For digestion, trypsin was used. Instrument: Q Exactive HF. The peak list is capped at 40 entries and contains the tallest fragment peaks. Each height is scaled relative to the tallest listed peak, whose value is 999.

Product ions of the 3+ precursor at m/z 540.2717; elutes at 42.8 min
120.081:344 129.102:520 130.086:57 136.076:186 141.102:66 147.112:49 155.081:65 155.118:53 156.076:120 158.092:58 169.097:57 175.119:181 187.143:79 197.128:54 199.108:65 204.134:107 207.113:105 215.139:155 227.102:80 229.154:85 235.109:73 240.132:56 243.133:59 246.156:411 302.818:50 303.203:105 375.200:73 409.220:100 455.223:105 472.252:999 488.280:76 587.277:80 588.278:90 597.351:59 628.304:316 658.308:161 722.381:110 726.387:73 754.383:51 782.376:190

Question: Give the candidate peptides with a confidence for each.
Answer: LEKNFDTLADPEAR
Chance of being right: 99%
Not ruled out: -

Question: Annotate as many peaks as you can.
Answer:
y4	472.252
y2	246.156
imm F	120.081
y1	175.119
y6	658.308
a2	215.139
y4-NH3	455.223
y5	587.277
internal-PE	227.102
y3	375.200
internal-PE-CO	199.108
b2	243.133
y1-NH3	158.092
Probable second peptide in the scan: VREENPGISFGQVGK, 3+, precursor 539.62. Ions: y1 147.112, y2 204.134, y3 303.203, y5 488.280, b5 628.304, y7 722.381, b7 782.376